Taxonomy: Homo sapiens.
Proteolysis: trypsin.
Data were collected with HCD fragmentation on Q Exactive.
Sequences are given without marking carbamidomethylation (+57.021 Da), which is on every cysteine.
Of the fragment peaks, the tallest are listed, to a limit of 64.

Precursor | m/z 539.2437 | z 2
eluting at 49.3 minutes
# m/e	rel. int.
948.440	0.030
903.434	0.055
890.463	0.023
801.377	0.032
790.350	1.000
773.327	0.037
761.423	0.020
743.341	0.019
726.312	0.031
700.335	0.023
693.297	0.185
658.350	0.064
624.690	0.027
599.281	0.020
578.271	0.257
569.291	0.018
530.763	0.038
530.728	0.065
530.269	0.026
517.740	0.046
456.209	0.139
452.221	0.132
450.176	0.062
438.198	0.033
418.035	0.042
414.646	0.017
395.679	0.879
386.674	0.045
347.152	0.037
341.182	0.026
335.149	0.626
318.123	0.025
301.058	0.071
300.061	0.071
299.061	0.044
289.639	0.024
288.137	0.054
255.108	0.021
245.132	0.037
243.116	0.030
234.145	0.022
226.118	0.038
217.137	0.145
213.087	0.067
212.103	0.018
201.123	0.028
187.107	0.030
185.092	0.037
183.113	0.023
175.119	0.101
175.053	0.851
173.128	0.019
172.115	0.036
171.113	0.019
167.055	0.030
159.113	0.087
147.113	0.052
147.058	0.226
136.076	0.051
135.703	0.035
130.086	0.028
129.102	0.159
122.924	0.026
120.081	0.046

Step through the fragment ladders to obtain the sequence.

The 2+ precursor ion, m/z 539.2437, has neutral mass 1076.473 Da.

y series (read from the C-terminus; start 19.018, water plus a proton):
y1 175.119: +156.101 = R
y2 335.149: +160.030 = C(+57.02)
y3 450.176: +115.027 = D
y4 578.271: +128.095 = K
y5 693.297: +115.026 = D
y6 790.350: +97.053 = P
y7 903.434: +113.084 = L/I
Mass difference, last y ion to MH+: 174.05 = tentatively S + S

With a proton (1.007) as the starting point, the b ladder from the N-terminus reads:
b? 175.053: +174.046 = tentatively S + S
b? 288.137: +113.084 = L/I
b? 743.341: +455.204 = a stretch that the mass alone does not identify
The whole peptide (MH+ - H2O) lies 316.13 above the last b ion, matching maybe C(+57.02) + R; order not shown

Partial sequence: {174.046}LPDKDCR. Leu and Ile weigh the same, so both are written L.

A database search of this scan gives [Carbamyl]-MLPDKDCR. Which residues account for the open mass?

The gap of 174.046 is [Carbamyl]-M, calculated 174.046.
The peptide's calculated mass is 1076.474 Da.

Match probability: 0.90
Annotation: 175.12 = y1+ +R, 335.15 = y2+ +C, 450.18 = y3+ +D, 578.27 = y4+ +K, 289.64 = y4++, 693.30 = y5+ +D, 347.15 = y5++, 790.35 = y6+ +P, 395.68 = y6++, 903.43 = y7+ +L, 452.22 = y7++, 175.05 = b1+ +[Carbamyl]-M, 288.14 = b2+ +L, 743.34 = b6+, 318.12 = y2-NH3+, 773.33 = y6-NH3+, 386.67 = y6-H2O++, 726.31 = b6-NH3+, 147.06 = a1+, 530.73 = prec-NH3++, 185.09 = int. PD-CO, 213.09 = int. PD, 341.18 = int. PDK, 456.21 = int. PDKD